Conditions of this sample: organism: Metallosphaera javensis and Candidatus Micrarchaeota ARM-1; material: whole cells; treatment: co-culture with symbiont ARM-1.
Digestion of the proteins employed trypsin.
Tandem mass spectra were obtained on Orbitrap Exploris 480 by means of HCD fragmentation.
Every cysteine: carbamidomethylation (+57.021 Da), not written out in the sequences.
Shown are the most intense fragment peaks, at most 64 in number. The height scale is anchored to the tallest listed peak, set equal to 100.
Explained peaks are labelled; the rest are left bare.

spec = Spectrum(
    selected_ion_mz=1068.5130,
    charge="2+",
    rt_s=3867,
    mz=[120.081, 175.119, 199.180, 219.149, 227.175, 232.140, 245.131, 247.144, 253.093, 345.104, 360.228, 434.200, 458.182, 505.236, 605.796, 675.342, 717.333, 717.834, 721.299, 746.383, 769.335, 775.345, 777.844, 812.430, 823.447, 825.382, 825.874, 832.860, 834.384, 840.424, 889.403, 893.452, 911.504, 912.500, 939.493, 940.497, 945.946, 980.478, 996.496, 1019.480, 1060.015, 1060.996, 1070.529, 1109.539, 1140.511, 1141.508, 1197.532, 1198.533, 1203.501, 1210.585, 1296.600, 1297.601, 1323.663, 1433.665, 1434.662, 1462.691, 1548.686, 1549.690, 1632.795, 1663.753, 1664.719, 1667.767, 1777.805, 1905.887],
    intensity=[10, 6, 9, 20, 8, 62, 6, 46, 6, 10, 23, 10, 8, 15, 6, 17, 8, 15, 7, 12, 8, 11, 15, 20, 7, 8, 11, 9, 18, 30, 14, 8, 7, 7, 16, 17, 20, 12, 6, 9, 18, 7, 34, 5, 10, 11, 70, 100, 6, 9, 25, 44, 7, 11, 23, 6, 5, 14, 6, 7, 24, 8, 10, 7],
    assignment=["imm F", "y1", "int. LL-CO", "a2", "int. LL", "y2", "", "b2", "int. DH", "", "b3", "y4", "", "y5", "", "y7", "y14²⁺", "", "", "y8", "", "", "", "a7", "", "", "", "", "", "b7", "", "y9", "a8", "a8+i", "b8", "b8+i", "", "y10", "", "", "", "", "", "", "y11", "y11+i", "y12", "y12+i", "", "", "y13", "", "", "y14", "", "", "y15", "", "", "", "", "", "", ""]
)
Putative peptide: VFLLDDHVGCSFAGLASDGR
Reliability: likely, 80%
Lower-ranked matches: VFLIDDHVGCSFAGLASDGR (long shot, 20%)
These differ only by I and L, which have the same mass.